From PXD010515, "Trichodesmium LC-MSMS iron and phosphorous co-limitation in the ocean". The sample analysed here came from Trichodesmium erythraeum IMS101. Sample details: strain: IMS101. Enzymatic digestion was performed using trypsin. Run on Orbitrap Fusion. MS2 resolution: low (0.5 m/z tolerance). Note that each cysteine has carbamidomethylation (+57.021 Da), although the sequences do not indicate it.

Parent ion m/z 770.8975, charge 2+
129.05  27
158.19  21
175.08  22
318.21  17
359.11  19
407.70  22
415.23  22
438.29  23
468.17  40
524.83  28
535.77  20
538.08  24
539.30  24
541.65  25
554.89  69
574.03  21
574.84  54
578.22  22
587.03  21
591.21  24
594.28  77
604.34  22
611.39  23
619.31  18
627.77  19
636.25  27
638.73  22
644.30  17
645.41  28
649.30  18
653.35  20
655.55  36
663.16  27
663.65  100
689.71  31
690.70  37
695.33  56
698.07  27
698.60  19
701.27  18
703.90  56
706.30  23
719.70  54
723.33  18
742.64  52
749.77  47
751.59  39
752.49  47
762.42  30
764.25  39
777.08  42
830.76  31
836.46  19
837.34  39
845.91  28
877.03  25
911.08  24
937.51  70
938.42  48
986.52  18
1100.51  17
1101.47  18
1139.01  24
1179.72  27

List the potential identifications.
YAQQLTLEGHQPR [very high, 99%]

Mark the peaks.
| m/z | ion |
|---|---|
| 594.28 | y5 |
| 937.51 | y8 |
| 938.42 | y8 isotope |
| 689.71 | y12^2+ |
| 706.30 | y6-NH3 |
| 604.34 | b5 |
| 175.08 | y1 |
| 158.19 | y1-NH3 |
| 836.46 | y7 |
| 986.52 | b9-H2O |
| 723.33 | y6 |

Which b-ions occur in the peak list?
b5.

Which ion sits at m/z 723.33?
The identity of the m/z 723.33 peak is y6: the last 6 residues (EGHQPR), charge 1+.